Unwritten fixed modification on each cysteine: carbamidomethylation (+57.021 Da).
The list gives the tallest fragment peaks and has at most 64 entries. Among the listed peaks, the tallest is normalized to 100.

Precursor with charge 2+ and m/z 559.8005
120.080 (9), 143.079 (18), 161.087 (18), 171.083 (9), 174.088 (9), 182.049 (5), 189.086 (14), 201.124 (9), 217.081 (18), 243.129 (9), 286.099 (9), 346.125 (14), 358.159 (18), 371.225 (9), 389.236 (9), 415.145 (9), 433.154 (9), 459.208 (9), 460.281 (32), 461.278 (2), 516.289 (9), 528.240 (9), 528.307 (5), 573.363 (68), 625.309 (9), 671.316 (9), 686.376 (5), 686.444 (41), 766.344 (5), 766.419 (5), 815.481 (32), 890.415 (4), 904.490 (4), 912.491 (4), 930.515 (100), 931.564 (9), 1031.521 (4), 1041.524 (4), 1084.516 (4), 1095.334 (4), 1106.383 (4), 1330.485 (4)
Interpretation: STDEILAELK
Reliability: high
Other contenders: none found
Mods: none
Formula: C48H83N11O19
Theoretical neutral mass: 1117.5867 Da
Precursor mass error: -0.2 ppm
Matched intensity: 72%
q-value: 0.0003
Species: Cicer arietinum
Stretches of unproven order: E8-K10
Marked peaks:
* 930.515 = y8
* 573.363 = y5
* 686.444 = y6
* 460.281 = y4
* 815.481 = y7
* 217.081 = internal-TD
* 358.159 = internal-DEI
* 189.086 = b2
* 346.125 = internal-TDE
* 286.099 = b3-18
* 371.225 = y3-18
* 389.236 = y3
* 415.145 = b4-18
* 433.154 = b4
* 459.208 = internal-TDEI
* 516.289 = y9^2+
* 528.240 = b5-18
* 912.491 = y8-18

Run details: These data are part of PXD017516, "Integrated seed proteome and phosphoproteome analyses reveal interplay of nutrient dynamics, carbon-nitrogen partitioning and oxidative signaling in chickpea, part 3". The sample comes from Cicer arietinum. Enzymatic digestion was performed using trypsin. What were the spectra measured on? TripleTOF 6600.